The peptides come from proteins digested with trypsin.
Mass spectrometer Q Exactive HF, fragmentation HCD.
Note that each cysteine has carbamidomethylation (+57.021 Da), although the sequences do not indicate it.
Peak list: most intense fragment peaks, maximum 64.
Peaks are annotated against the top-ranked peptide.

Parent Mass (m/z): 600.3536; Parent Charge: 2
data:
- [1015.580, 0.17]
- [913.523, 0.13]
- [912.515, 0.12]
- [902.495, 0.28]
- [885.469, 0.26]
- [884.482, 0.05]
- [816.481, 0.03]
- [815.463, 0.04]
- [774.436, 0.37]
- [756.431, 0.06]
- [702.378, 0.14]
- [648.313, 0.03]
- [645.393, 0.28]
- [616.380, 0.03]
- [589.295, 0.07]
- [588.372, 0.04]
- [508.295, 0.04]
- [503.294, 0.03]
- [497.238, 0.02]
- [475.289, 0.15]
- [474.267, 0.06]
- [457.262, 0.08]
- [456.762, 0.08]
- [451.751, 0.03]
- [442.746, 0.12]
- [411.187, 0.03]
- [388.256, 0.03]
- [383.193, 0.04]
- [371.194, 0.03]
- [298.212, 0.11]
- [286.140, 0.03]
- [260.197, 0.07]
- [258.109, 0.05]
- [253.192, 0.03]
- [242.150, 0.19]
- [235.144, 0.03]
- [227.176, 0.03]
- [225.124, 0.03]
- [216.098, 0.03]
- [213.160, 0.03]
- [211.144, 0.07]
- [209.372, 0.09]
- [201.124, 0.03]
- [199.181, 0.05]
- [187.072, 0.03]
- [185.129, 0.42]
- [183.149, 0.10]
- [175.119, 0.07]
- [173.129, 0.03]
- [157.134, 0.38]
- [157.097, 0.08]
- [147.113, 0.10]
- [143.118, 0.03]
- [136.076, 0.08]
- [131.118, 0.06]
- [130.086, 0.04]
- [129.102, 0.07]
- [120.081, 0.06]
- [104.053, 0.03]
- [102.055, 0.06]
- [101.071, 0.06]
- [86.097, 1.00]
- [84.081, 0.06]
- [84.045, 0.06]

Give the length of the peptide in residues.
Peptide length = 11 residues.

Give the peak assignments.
84.045 [E-H2O immonium], 84.081 [K-NH3 immonium], 86.097 [L/I immonium], 101.071 [Q immonium], 102.055 [E immonium], 129.102 [y1-H2O], 130.086 [y1-NH3], 147.113 [y1], 157.134 [a2], 173.129 [internal LS-CO], 185.129 [b2], 187.072 [internal EG], 199.181 [internal LI-CO], 201.124 [internal LS], 216.098 [internal SQ], 227.176 [internal LI], 242.150 [internal IQ], 258.109 [internal QE], 260.197 [y2], 298.212 [b3], 371.194 [internal IQE], 388.256 [y3], 442.746 [y8-H2O++], 451.751 [y8++], 475.289 [y4], 508.295 [y9++], 588.372 [y5], 645.393 [y6], 756.431 [y7-H2O], 774.436 [y7], 884.482 [y8-H2O], 885.469 [y8-NH3], 902.495 [y8], 1015.580 [y9]

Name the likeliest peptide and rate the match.
ALIQEGLSQLK [99%]

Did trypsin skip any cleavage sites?
None present.

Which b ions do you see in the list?
b2 and b3.

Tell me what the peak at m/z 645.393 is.
The peak at m/z 645.393 is assigned to y6, which represents the last 6 residues (GLSQLK), charge 1+.

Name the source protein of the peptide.
Sll6060 protein (sll6060, Q6YRU4), residues 100 to 110.